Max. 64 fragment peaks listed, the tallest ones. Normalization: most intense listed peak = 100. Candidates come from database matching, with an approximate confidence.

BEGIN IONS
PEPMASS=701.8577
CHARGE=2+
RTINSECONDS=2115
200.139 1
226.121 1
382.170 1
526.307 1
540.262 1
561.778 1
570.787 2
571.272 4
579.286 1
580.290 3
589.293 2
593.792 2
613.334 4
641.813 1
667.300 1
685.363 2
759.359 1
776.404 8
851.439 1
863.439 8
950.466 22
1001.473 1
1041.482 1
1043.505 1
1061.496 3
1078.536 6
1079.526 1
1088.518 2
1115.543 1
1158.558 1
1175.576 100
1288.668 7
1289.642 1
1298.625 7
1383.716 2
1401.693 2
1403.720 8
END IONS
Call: NLPQSSYSHLTR
Reliability: secure
PTMs: none | Share of listed intensity explained: 76% | Bonds covered: 8 of 11 | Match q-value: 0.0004 | Protein: Extracellular matrix protein 1 (ECM1, Q16610) | Organism: Homo sapiens | Neutral mass: 1401.701 Da | Order not shown by the fragments: H9-R12
Assignments: 200.139: a2, 526.307: y4, 579.286: y10-18^2, 613.334: y5, 776.404: y6, 863.439: y7, 950.466: y8, 1061.496: y9-17, 1078.536: y9, 1158.558: y10-17, 1175.576: y10, 1288.668: y11

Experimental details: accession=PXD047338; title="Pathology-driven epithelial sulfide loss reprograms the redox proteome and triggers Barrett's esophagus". The biological source of the sample is Homo sapiens. Sample details: material: esophageal biopsy. Cleaved with trypsin. Source instrument: timsTOF Pro 2.